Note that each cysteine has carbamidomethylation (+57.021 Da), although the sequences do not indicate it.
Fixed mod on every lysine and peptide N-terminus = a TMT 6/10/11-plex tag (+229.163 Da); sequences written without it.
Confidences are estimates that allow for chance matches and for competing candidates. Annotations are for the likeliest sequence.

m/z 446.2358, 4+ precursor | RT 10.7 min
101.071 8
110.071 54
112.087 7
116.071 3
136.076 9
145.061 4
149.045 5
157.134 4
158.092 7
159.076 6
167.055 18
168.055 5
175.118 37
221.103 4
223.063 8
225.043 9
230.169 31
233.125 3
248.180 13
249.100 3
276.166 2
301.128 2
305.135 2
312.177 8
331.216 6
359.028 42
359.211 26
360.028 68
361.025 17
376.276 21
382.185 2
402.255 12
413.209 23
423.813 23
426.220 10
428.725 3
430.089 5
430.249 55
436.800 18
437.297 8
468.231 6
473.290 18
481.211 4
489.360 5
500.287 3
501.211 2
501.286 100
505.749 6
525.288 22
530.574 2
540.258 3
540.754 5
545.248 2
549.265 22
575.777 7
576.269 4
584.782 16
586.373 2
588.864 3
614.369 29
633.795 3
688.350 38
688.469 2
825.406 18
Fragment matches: 101.07 = immonium Q; 110.07 = immonium H; 112.09 = immonium R-NH3; 136.08 = immonium Y; 145.06 = SG internal; 158.09 = y1-NH3; 159.08 = AS internal; 175.12 = y1; 230.17 = whole tag; 301.13 = HY internal; 312.18 = y2; 331.22 = a1; 359.21 = b1; 402.26 = a2; 413.21 = y6++; 426.22 = y3; 430.25 = b2; 473.29 = a3; 501.29 = b3; 505.75 = y8++; 525.29 = y4; 540.26 = y9-H2O++; 540.75 = y9-NH3++; 549.27 = y9++; 575.78 = y10-H2O++; 576.27 = y10-NH3++; 584.78 = y10++; 586.37 = a4; 614.37 = b4; 688.35 = y5; 825.41 = y6
Best hit: EAALASGQHYVNHR 99%
Calculated mass: 1780.9172 Da
Matched intensity: 65%
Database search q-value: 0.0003
Source protein: Small ribosomal subunit protein uS2 (rpsB, A0A222EYU4)
Position in protein: 84-97
Taxon: Qipengyuania flava
Order not shown by the fragments: G7-Q8

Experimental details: Sample organism: Qipengyuania flava. Experimental condition: strain: 21-3; genome: CP032228; material: cells; genotype: wild type; medium: 2216E marine broth in artificial seawater. The peptides come from proteins digested with trypsin. Spectra were acquired by HCD fragmentation; the instrument was Q Exactive Plus.